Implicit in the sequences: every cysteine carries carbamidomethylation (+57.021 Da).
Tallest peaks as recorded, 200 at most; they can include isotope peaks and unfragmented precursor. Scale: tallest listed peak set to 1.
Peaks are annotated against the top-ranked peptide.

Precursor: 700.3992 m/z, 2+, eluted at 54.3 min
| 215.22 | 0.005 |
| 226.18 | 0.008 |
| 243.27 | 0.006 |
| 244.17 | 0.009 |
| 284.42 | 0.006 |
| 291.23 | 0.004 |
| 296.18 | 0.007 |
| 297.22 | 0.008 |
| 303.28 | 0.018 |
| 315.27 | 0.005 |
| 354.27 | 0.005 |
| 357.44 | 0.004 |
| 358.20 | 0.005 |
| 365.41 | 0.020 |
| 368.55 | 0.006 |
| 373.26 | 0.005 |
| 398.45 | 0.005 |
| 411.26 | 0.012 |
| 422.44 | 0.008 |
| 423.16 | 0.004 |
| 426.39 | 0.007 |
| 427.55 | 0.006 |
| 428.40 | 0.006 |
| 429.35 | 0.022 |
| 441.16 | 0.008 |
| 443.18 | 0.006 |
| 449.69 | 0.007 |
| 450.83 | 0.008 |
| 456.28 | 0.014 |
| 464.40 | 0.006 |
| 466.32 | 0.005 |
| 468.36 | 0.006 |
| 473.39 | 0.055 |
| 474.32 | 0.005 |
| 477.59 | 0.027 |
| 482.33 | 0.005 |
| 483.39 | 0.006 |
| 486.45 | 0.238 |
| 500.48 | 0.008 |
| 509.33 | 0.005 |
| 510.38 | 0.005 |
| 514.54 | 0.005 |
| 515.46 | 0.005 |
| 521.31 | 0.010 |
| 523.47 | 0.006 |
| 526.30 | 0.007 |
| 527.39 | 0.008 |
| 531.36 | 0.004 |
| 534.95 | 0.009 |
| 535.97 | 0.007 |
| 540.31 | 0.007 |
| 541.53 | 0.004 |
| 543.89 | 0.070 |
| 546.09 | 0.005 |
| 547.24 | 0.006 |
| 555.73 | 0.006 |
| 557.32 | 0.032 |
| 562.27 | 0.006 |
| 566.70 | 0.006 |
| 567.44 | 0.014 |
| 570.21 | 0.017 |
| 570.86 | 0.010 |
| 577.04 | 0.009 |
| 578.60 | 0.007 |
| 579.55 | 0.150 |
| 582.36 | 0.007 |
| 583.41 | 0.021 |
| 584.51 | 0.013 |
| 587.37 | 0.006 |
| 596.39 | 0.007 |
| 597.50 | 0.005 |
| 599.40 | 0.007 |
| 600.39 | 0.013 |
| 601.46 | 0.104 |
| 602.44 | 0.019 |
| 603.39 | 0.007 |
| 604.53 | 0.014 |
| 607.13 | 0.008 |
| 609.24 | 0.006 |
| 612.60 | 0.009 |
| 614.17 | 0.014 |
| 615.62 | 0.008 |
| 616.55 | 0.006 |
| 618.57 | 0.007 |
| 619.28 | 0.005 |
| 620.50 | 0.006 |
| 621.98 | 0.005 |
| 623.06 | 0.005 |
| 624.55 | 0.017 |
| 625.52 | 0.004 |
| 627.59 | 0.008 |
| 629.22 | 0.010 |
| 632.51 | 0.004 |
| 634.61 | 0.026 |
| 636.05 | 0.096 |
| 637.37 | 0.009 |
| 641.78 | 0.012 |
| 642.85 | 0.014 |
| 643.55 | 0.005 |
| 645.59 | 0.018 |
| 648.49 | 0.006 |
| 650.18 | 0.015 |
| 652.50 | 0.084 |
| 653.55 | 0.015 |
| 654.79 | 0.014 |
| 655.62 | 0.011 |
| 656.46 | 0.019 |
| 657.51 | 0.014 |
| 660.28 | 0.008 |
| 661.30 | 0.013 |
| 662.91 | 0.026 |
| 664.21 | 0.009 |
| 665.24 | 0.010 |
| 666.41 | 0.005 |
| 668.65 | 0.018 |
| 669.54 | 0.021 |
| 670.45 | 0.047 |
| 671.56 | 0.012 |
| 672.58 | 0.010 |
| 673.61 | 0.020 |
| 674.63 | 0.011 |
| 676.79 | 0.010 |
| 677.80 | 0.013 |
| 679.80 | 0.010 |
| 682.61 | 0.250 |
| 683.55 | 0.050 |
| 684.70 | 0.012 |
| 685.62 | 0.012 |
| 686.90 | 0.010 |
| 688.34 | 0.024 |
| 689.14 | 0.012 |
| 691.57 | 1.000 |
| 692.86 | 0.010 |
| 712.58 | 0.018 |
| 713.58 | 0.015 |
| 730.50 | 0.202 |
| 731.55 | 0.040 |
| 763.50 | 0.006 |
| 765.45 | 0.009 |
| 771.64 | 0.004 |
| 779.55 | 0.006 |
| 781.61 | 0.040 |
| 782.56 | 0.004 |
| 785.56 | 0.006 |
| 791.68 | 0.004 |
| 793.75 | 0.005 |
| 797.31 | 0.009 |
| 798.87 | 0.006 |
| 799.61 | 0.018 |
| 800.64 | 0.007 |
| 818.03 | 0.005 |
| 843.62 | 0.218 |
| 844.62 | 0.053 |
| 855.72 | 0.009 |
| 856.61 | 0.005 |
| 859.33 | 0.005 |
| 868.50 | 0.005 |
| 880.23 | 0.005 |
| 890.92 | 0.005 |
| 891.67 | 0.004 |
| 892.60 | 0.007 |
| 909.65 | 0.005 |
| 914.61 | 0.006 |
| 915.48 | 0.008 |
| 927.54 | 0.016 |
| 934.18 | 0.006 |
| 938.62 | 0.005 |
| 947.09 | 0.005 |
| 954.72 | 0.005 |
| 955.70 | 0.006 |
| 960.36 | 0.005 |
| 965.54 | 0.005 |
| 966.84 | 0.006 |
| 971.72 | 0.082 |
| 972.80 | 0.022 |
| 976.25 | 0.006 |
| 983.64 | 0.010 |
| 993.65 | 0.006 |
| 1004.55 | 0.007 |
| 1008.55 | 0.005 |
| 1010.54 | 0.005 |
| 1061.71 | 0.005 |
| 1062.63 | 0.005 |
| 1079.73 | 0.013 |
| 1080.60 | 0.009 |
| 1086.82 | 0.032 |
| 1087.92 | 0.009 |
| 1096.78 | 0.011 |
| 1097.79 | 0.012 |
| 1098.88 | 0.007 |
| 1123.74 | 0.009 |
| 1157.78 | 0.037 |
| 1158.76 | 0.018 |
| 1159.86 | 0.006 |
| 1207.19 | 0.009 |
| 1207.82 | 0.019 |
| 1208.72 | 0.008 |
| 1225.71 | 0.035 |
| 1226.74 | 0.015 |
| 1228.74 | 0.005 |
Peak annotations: 473.39 -> y4; 601.46 -> y5; 730.50 -> y6; 843.62 -> y7; 971.72 -> y8; 486.45 -> y8²⁺; 1086.82 -> y9; 543.89 -> y9²⁺; 1157.78 -> y10; 579.55 -> y10²⁺; 636.05 -> y11²⁺; 429.35 -> b4; 557.32 -> b5; 670.45 -> b6; 1225.71 -> b11; 583.41 -> y5-H2O; 652.50 -> b6-H2O; 781.61 -> b7-H2O; 691.57 -> p-H2O²⁺; 474.32 -> y4 M+1; 602.44 -> y5 M+1; 653.55 -> b6-H2O M+1; 671.56 -> b6 M+1; 731.55 -> y6 M+1; 782.56 -> b7-H2O M+1; 844.62 -> y7 M+1; 972.80 -> y8 M+1; 1087.92 -> y9 M+1; 1158.76 -> y10 M+1; 1226.74 -> b11 M+1
Proposed peptide: EIADKIEQGIKR
Certainty: 99%
Alternative assignments: none
Modified residues: none
Formula: C60H106N18O20
Monoisotopic mass: 1398.7831 Da
Precursor mass error: +0.5 ppm
Cleavages seen: 9 of 11
From protein: ATP-dependent 6-phosphofructokinase (pfkA, A6QHN3)
Protein's organism: Staphylococcus aureus
Precursor neutral mass: 1398.784 Da
Residues whose order the peaks leave open: G9-K11

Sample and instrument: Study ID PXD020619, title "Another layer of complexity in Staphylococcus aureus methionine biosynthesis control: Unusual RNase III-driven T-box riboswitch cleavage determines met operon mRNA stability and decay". Species: Staphylococcus aureus subsp. aureus str. Newman. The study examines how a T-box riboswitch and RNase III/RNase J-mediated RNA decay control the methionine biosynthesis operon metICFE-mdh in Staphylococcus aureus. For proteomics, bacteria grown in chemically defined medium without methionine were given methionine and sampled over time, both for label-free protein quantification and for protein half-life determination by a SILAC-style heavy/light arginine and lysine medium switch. Glass-bead lysis, TCEP reduction, iodoacetamide alkylation, tryptic in-solution digest, C18 ZipTip desalting; nanoLC (20 cm C18, 180 min acetonitrile gradient) on Orbitrap Elite/Velos Pro, full scan at 60,000 resolution, top-20 CID MS/MS in ion trap. The peptides result from digestion with trypsin. Note that fragmentation was by CID. Fragments were measured at unit resolution, so match them within 0.5 m/z.